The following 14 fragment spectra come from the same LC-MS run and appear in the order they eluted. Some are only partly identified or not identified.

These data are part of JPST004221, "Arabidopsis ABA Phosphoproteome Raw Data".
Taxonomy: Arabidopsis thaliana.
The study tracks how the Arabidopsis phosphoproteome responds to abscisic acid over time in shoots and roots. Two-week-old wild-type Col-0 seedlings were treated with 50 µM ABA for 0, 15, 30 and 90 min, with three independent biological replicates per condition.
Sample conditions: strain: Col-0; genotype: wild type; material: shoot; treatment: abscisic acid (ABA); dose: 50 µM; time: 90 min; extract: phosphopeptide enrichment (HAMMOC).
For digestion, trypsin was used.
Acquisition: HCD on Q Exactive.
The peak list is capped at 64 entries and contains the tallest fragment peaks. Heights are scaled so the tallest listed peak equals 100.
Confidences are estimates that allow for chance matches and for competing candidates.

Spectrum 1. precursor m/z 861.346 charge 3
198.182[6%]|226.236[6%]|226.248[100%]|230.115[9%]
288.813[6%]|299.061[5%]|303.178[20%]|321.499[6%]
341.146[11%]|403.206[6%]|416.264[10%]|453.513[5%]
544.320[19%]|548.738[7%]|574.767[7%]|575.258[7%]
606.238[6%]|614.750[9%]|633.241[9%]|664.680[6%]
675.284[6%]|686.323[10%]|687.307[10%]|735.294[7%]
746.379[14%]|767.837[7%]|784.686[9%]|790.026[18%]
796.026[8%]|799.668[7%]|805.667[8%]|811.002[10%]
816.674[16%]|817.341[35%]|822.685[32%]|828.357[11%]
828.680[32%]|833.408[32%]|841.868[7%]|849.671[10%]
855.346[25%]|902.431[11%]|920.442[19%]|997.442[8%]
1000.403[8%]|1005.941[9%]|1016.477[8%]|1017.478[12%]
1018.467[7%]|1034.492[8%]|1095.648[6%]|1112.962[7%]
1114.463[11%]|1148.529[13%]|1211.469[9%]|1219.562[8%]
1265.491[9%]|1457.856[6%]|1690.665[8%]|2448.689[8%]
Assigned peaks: 303.18 y(2) | 416.26 y(3) | 544.32 y(4) | 746.38 y(6) | 833.41 y(7) | 920.44 y(8) | 1034.49 y(9) | 1148.53 y(10) | 574.77 y(10)^2 | 1219.56 y(11) | 230.12 b(3) | 687.31 b(7) | 902.43 y(8)-H2O | 1016.48 y(9)-H2O | 1005.94 y(19)-H3PO4^2 | 341.15 b(4)-H2O | 1265.49 b(13)-H3PO4 | 633.24 b(13)-H3PO4^2 | 828.68 precursor-H3PO4^3 | 855.35 precursor-H2O^3
Match: AGTEN(+0.98)GRPS(+79.97)S(+79.97)SSAANNSSSDQIQR
P(correct): 0.85
Alternative assignments: something unlisted, 0.15

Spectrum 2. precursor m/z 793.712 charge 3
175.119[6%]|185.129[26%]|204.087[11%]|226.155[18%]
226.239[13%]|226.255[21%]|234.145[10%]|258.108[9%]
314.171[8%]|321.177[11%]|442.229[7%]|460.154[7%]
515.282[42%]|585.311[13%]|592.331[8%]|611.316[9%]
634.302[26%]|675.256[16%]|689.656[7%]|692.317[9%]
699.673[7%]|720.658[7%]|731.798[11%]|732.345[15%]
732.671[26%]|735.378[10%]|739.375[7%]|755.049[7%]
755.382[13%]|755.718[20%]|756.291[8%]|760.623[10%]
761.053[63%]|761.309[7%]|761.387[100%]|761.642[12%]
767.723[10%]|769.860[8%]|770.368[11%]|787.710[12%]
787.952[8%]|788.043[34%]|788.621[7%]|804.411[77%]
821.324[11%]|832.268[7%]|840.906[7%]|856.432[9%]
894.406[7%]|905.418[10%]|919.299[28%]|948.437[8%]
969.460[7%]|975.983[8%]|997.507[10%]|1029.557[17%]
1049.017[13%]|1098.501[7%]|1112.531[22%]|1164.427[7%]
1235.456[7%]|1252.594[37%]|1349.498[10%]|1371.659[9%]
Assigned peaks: 234.15 y(2) | 321.18 y(3) | 592.33 y(6) | 804.41 y(8) | 1029.56 y(10) | 515.28 y(10)^2 | 634.30 y(12)^2 | 769.86 y(14)^2 | 840.91 y(16)^2 | 905.42 y(17)^2 | 969.46 y(18)^2 | 185.13 b(2) | 314.17 b(3) | 442.23 b(4) | 770.37 b(7) | 997.51 b(9) | 1112.53 b(10) | 894.41 b(16)^2 | 585.31 y(12)-H3PO4^2 | 856.43 y(17)-H3PO4^2 | 1049.02 y(20)-H3PO4^2 | 1252.59 b(12)-H3PO4 | 739.38 b(14)-H3PO4^2 | 761.05 precursor-H3PO4^3 | 787.71 precursor-H2O^3 | 788.04 precursor-NH3^3 | 226.16 int PK | 258.11 int EQ | 761.39 precursor-H3PO4^3 M+1
Match: ALEQQEAARN(+0.98)GT(+79.97)PKPDASISSK
P(correct): 0.90

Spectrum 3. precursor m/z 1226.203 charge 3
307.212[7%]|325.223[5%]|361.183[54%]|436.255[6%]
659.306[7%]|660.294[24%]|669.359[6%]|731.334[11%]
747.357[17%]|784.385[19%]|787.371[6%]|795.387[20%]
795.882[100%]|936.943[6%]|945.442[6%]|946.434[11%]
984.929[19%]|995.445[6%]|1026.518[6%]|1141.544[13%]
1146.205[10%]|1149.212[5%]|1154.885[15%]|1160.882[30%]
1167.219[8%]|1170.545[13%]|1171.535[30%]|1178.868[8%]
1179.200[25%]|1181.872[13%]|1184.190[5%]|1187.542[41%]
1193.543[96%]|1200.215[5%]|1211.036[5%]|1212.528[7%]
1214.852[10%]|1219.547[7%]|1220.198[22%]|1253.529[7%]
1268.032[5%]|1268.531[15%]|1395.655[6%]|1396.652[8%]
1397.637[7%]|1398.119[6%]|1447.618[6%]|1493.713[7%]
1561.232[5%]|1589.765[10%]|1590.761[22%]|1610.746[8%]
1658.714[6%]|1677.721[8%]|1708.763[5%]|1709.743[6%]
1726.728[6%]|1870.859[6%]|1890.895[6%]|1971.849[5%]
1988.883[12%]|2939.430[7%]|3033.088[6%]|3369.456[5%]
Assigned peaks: 361.18 y(3) | 660.29 y(6) | 731.33 y(7) | 946.43 y(9) | 1171.54 y(11) | 1396.65 y(13) | 1493.71 y(14) | 747.36 y(14)^2 | 1590.76 y(15) | 795.88 y(15)^2 | 984.93 y(18)^2 | 1268.53 y(23)^2 | 325.22 b(3) | 669.36 b(6) | 1026.52 b(10) | 787.37 y(15)-NH3^2 | 1870.86 y(18)-H3PO4 | 1219.55 y(23)-H3PO4^2 | 1398.12 y(27)-H3PO4^2 | 307.21 b(3)-H2O | 436.26 b(4)-NH3 | 1677.72 b(32)-H2O^2 | 1220.20 precursor-NH3^3
Match: KPVQSENGSVNGNT(+79.97)SKPNS(+79.97)PPPQPQSQAPSN(+0.98)GER via the M+1 peak
P(correct): 0.90
Protein: CBS domain-containing protein CBSCBSPB3 (CBSCBSPB3, Q9LF97)
Taxon: Arabidopsis thaliana

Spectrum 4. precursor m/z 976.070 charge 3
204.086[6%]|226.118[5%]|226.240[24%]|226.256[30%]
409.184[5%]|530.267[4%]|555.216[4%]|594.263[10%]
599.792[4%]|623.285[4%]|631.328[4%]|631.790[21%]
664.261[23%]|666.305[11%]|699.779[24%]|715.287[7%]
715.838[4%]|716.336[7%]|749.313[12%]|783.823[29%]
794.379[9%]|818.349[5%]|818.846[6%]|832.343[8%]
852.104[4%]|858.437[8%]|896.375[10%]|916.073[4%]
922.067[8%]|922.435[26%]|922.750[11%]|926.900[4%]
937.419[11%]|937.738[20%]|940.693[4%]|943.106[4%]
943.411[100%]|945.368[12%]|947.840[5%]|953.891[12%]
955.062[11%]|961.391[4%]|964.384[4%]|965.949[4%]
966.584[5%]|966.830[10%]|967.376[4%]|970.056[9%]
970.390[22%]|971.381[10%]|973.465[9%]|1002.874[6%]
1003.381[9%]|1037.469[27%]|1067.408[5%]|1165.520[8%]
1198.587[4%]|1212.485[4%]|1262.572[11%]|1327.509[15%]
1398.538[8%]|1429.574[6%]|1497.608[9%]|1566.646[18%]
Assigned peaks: 409.18 y(3) | 594.26 y(5) | 794.38 y(7) | 922.44 y(9) | 1037.47 y(10) | 1165.52 y(11) | 1262.57 y(12) | 631.79 y(12)^2 | 1429.57 y(13) | 715.29 y(13)^2 | 555.22 b(5) | 1212.49 b(10) | 1327.51 b(11) | 664.26 b(11)^2 | 1398.54 b(12) | 699.78 b(12)^2 | 1497.61 b(13) | 749.31 b(13)^2 | 945.37 b(16)^2 | 1002.87 b(17)^2 | 530.27 y(5)-CH4SO | 858.44 y(9)-CH4SO | 973.47 y(10)-CH4SO | 599.79 y(12)-CH4SO^2 | 623.29 y(12)-NH3^2 | 666.31 y(13)-H3PO4^2 | 715.84 y(14)-H3PO4^2 | 937.42 y(18)-H3PO4^2 | 1566.65 b(14)-H3PO4 | 783.82 b(14)-H3PO4^2 | 832.34 b(15)-H3PO4^2 | 896.38 b(16)-H3PO4^2 | 953.89 b(17)-H3PO4^2 | 943.41 precursor-H3PO4^3 | 970.06 precursor-H2O^3 | 970.39 precursor-NH3^3 | 226.12 int PQ | 716.34 y(14)-H3PO4^2 M+1 | 1003.38 b(17)^2 M+1
Match: STNHDREDQEDAVS(+79.97)PQN(+0.98)GASIANSM(+15.99)R
P(correct): 0.90

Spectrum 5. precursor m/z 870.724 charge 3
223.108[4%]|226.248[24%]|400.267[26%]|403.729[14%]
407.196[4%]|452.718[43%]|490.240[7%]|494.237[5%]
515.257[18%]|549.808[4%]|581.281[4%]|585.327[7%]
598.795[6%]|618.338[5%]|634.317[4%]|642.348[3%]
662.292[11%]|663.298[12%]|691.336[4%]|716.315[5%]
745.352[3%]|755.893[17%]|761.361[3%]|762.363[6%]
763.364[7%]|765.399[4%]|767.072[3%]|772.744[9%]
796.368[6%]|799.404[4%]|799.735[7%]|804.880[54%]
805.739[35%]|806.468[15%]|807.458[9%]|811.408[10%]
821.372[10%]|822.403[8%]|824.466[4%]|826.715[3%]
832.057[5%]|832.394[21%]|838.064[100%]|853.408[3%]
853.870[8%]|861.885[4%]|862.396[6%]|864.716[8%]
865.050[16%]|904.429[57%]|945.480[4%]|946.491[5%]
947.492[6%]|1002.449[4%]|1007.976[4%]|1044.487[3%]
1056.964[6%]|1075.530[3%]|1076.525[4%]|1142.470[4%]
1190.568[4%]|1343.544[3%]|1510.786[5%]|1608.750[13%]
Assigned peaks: 400.27 y(3) | 581.28 y(4) | 904.43 y(7) | 452.72 y(7)^2 | 1142.47 y(9) | 1343.54 y(11) | 716.32 b(5) | 598.80 b(10)^2 | 634.32 b(11)^2 | 691.34 b(12)^2 | 763.36 b(14)^2 | 853.87 b(15)^2 | 403.73 y(7)-H3PO4^2 | 494.24 y(8)-H3PO4^2 | 1044.49 y(9)-H3PO4 | 490.24 b(4)-H3PO4 | 618.34 b(5)-H3PO4 | 549.81 b(10)-H3PO4^2 | 585.33 b(11)-H3PO4^2 | 642.35 b(12)-H3PO4^2 | 1608.75 b(15)-H3PO4 | 804.88 b(15)-H3PO4^2 | 853.41 b(16)-H3PO4^2 | 1056.96 b(19)-H3PO4^2 | 838.06 precursor-H3PO4^3 | 864.72 precursor-H2O^3 | 865.05 precursor-NH3^3
Match: RS(+79.97)YTKPLQAAANSGT(+79.97)PPET(+79.97)PKR
P(correct): 0.65
Alternative assignments: RSYT(+79.97)KPLQAAANSGT(+79.97)PPET(+79.97)PKR, 0.35
The peaks do not settle the modification site.

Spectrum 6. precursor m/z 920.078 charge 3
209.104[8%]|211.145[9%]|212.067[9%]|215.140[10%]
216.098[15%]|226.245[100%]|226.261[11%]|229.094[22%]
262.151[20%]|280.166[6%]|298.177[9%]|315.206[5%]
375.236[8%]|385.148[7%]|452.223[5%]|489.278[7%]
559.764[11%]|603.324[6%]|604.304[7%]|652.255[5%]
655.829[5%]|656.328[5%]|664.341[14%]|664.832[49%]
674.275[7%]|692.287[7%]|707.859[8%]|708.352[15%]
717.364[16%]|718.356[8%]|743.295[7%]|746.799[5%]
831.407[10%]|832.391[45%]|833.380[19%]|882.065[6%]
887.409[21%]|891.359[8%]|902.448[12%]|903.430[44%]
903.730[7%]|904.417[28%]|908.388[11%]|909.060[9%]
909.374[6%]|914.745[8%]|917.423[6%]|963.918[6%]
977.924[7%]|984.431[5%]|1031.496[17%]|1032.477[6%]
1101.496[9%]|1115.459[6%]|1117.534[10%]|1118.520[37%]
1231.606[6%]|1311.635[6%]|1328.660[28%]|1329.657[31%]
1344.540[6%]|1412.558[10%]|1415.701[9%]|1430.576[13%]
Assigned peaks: 262.15 y(2) | 375.24 y(3) | 489.28 y(4) | 603.32 y(5) | 717.36 y(6) | 832.39 y(7) | 903.43 y(8) | 452.22 y(8)^2 | 1031.50 y(9) | 1118.52 y(10) | 559.76 y(10)^2 | 1231.61 y(11) | 1328.66 y(12) | 664.83 y(12)^2 | 1415.70 y(13) | 708.35 y(13)^2 | 882.07 y(25)^3 | 229.09 b(2) | 692.29 b(7) | 1430.58 b(14) | 1101.50 y(10)-NH3 | 1311.64 y(12)-NH3 | 655.83 y(12)-H2O^2 | 656.33 y(12)-NH3^2 | 212.07 b(2)-NH3 | 385.15 b(4)-H2O | 674.28 b(7)-H2O | 1412.56 b(14)-H2O | 211.15 int PI | 216.10 int SQ | 280.17 int SPI-H2O | 298.18 int SPI | 1329.66 y(12) M+1
Match: NNSSSTTSFSSNESPISQAN(+0.98)NNNLSR
P(correct): 0.75
Alternative assignments: NNSSSTTSFSSNESPISQANN(+0.98)NNLSR, 0.10; NNSSSTTSFSSNESPISQANNN(+0.98)NLSR, 0.10
The peaks do not settle the modification site.

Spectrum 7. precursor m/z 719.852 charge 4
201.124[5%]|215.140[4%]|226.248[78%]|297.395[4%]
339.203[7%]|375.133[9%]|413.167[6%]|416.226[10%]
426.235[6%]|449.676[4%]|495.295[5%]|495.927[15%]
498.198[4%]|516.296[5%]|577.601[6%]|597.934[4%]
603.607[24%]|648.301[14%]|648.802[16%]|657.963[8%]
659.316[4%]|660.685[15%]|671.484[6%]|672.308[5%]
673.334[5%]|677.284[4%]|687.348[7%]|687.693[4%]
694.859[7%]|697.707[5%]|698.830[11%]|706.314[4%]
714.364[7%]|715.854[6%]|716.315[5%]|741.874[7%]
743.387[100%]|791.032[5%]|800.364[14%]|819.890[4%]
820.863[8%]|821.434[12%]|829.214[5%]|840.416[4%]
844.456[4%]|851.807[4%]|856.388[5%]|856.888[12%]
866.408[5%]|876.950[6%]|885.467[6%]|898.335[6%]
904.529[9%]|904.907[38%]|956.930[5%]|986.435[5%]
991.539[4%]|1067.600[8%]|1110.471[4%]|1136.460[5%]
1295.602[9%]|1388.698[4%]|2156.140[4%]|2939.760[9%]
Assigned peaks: 1295.60 y(11) | 648.30 y(11)^2 | 698.83 y(12)^2 | 820.86 y(14)^2 | 856.39 y(15)^2 | 904.91 y(16)^2 | 603.61 y(16)^3 | 986.44 y(17)^2 | 657.96 y(17)^3 | 904.53 b(8) | 1067.60 b(9) | 413.17 int PADE | 648.80 y(11)^2 M+1 | 856.89 y(15)^2 M+1
Match: GKPVVLYFYPADETPGC(+57.02)TKQAC(+57.02)AFR via the M+1 peak
P(correct): 0.90
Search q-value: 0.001

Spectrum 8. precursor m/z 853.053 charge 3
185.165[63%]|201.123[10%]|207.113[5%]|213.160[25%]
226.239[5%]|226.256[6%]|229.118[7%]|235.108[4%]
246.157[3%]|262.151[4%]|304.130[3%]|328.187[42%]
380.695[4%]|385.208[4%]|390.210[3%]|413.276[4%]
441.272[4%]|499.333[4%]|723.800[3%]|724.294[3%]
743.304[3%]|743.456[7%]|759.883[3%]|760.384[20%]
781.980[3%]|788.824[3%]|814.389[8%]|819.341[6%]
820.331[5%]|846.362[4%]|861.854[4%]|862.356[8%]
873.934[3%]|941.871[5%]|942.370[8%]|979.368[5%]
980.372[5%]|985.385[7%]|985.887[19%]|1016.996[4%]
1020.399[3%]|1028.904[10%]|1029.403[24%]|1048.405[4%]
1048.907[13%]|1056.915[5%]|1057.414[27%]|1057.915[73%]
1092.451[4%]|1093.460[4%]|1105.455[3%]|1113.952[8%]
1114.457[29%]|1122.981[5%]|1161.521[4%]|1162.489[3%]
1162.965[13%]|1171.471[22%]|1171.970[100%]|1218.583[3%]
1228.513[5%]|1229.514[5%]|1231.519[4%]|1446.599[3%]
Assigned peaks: 499.33 y(4) | 743.46 y(6) | 759.88 y(14)^2 | 873.93 y(16)^2 | 1161.52 y(21)^2 | 235.11 b(2) | 304.13 b(3)-H2O | 207.11 a(2) | 760.38 y(14)^2 M+1
Match: FSSSS(+79.97)SFDLTNGGSEETPFPVKR via the M+1 peak
P(correct): 0.15
Alternative assignments: FSS(+79.97)SSSFDLTNGGSEETPFPVKR via the M+1 peak, 0.15; FSSSSS(+79.97)FDLTNGGSEETPFPVKR via the M+1 peak, 0.15; FSSS(+79.97)SSFDLTNGGSEETPFPVKR via the M+1 peak, 0.10; something unlisted, 0.45
The peaks do not settle the modification site.

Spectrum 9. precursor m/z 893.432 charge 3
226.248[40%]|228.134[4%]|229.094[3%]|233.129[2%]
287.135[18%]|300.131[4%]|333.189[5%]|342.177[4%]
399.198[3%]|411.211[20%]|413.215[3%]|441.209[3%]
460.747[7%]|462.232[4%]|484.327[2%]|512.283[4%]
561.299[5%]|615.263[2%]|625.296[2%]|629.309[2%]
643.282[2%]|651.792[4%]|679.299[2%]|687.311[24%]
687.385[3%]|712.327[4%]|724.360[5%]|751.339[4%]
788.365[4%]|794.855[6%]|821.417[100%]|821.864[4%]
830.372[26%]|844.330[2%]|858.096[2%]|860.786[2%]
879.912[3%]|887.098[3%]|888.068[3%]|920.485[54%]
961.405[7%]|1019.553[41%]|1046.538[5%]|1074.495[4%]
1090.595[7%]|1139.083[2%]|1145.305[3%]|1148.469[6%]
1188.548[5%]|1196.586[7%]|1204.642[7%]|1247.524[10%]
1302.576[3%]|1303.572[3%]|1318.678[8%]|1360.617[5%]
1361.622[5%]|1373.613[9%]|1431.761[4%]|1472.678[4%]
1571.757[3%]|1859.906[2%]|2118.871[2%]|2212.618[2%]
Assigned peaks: 333.19 y(3) | 462.23 y(4) | 561.30 y(5) | 724.36 y(6) | 821.42 y(7) | 411.21 y(7)^2 | 920.49 y(8) | 460.75 y(8)^2 | 1019.55 y(9) | 1090.60 y(10) | 1204.64 y(11) | 1318.68 y(12) | 1431.76 y(13) | 1196.59 y(23)^2 | 287.14 b(3) | 441.21 b(5) | 625.30 b(7) | 712.33 b(8) | 1148.47 b(12) | 1247.52 b(13) | 1360.62 b(14) | 413.22 a(5) | 228.13 int LN | 229.09 int NN | 300.13 int NNA | 342.18 int LNN | 399.20 int NNAV | 1361.62 b(14) M+1
Match: SAQPGPSSS(+79.97)PTAVLNNAVVPYVETGR
P(correct): 0.90
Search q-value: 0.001
Protein: High mobility group B protein 9 (HMGB9, Q9SGS2)
Taxon: Arabidopsis thaliana

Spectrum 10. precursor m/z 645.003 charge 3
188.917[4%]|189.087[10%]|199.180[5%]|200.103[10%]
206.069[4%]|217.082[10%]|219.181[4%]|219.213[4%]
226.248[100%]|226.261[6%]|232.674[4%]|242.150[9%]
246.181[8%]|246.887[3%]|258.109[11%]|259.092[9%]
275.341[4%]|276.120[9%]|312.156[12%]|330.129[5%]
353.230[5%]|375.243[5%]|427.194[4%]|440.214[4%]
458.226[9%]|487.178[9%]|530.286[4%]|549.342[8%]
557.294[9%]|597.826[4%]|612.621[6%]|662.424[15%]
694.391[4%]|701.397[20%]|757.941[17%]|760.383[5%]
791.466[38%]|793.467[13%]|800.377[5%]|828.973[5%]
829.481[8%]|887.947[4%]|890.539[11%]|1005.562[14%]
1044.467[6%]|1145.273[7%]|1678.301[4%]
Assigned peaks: 246.18 y(2) | 549.34 y(4) | 662.42 y(5) | 791.47 y(6) | 890.54 y(7) | 1005.56 y(8) | 217.08 b(2) | 458.23 b(4) | 557.29 b(5) | 800.38 b(7) | 312.16 b(3)-H2O | 440.21 b(4)-H2O | 189.09 a(2) | 487.18 int NEQD
Match: DTLQVNEQDVELW(+3.99)IVK
P(correct): 0.90
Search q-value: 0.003

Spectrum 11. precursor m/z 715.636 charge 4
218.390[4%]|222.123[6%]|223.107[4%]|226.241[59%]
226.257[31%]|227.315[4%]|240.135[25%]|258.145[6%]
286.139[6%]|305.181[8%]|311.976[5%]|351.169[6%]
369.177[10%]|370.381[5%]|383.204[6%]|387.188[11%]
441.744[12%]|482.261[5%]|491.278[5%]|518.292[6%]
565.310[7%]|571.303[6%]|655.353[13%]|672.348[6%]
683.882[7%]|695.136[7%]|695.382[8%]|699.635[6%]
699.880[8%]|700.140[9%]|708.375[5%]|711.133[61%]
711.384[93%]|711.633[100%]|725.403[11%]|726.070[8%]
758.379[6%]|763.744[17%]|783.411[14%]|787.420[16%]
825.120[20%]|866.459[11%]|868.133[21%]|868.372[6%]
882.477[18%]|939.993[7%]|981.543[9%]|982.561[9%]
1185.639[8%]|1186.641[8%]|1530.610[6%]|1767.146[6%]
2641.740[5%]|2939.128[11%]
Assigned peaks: 305.18 y(3) | 518.29 y(5) | 655.35 y(6) | 783.41 y(7) | 882.48 y(8) | 441.74 y(8)^2 | 981.54 y(9) | 491.28 y(9)^2 | 1185.64 y(11) | 725.40 y(20)^3 | 763.74 y(21)^3 | 787.42 y(22)^3 | 825.12 y(23)^3 | 868.13 y(24)^3 | 258.15 b(2) | 387.19 b(3) | 571.30 b(5) | 672.35 b(12)^2 | 866.46 b(16)^2 | 939.99 b(17)^2 | 383.20 y(7)-H2O^2 | 240.14 b(2)-H2O | 369.18 b(3)-H2O | 482.26 b(4)-H2O | 699.64 precursor-CH4SO^4 | 711.13 precursor-H2O^4 | 711.38 precursor-NH3^4 | 699.88 precursor-CH4SO^4 M+1 | 711.63 precursor-NH3^4 M+1 | 1186.64 y(11) M+1
Match: EKELAN(+0.98)GRLAM(+15.99)LAFLGFVVQHNVTGK
P(correct): 0.90
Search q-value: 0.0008

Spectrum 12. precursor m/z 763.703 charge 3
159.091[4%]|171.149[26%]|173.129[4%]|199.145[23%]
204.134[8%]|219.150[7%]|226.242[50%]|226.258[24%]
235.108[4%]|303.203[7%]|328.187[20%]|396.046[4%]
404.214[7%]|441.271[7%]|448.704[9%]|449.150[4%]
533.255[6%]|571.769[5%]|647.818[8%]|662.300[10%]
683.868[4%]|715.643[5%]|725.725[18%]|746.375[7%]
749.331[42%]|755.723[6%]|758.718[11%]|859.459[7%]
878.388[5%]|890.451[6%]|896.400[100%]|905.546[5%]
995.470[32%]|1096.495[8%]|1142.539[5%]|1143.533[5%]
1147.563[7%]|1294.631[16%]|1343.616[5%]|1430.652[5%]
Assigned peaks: 204.13 y(2) | 303.20 y(3) | 533.26 y(5) | 662.30 y(6) | 749.33 y(7) | 896.40 y(8) | 448.70 y(8)^2 | 995.47 y(9) | 1142.54 y(10) | 571.77 y(10)^2 | 1343.62 y(12) | 1430.65 y(13) | 199.15 b(2) | 328.19 b(3) | 441.27 b(4) | 746.38 b(6) | 859.46 b(7) | 1147.56 b(10) | 1294.63 b(11) | 878.39 y(8)-H2O | 171.15 a(2) | 235.11 int FS | 159.09 immonium W | 1143.53 y(10) M+1
Match: VVELW(+3.99)DLSSNFVFSEDDVGK
P(correct): 0.90
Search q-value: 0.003

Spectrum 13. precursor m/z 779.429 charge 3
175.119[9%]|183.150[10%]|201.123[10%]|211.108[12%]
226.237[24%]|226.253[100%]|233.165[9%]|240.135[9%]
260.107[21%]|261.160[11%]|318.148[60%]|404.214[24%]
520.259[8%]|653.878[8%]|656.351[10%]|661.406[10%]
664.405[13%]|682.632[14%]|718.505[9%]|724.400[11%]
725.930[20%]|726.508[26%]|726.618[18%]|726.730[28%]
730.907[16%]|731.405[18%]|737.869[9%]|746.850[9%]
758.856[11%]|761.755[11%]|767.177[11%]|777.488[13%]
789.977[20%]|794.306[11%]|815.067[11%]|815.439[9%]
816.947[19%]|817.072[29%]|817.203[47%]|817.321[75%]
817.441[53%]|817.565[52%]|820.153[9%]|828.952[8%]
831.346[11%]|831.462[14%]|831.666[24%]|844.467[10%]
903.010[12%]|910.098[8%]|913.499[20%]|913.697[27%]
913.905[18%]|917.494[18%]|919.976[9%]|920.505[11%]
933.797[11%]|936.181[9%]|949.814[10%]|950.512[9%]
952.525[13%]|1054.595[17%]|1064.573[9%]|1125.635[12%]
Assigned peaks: 664.41 y(6) | 777.49 y(7) | 1054.60 y(9) | 1125.64 y(10) | 1064.57 b(11)
Match: VPIALVGENGNFASW(+3.99)LYIAAVK
P(correct): 0.40
Alternative assignments: something unlisted, 0.60

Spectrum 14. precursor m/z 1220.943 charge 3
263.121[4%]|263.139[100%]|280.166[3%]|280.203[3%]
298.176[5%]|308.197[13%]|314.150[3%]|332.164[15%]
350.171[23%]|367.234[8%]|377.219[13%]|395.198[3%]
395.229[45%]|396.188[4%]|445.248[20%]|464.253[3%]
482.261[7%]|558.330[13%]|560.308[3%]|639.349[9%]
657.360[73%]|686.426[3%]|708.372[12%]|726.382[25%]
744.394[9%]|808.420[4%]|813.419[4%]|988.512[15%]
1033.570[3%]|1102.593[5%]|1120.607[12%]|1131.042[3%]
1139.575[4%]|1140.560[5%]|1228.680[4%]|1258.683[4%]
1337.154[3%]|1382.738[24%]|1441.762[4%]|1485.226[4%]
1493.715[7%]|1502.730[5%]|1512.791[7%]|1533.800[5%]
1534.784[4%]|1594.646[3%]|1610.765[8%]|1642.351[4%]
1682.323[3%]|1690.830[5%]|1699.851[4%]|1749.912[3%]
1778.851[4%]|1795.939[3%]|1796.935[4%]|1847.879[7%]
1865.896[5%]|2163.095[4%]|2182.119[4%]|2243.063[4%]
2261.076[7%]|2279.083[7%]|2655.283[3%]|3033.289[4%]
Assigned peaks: 263.14 y(2) | 350.17 y(3) | 560.31 y(5) | 657.36 y(6) | 744.39 y(7) | 988.51 y(9) | 1382.74 y(13) | 1795.94 y(18) | 332.16 b(3) | 445.25 b(4) | 558.33 b(5) | 686.43 b(6) | 1228.68 b(11) | 1610.77 b(15) | 1778.85 b(17) | 1865.90 b(18) | 2279.08 b(23) | 1337.15 b(27)^2 | 1502.73 b(30)^2 | 1699.85 b(34)^2 | 639.35 y(6)-H2O | 726.38 y(7)-H2O | 314.15 b(3)-H2O | 1441.76 b(14)-H3PO4 | 1512.79 b(15)-H3PO4 | 1847.88 b(18)-H2O | 2261.08 b(23)-H2O | 1131.04 b(23)-H2O^2 | 1139.58 b(24)-H3PO4^2 | 2655.28 b(27)-H2O | 1493.72 b(30)-H2O^2 | 1690.83 b(34)-H2O^2 | 280.17 int PLS-H2O | 298.18 int PLS | 308.20 int PPL | 395.23 int PPLS | 1796.94 y(18) M+1
Match: SIMIIKPPGYQGS(+79.97)SAPASPAGSTPPLSPFSPPLSPF
P(correct): 0.45
Alternative assignments: SIMIIKPPGYQGSS(+79.97)APASPAGSTPPLSPFSPPLSPF, 0.45
The peaks do not settle the modification site.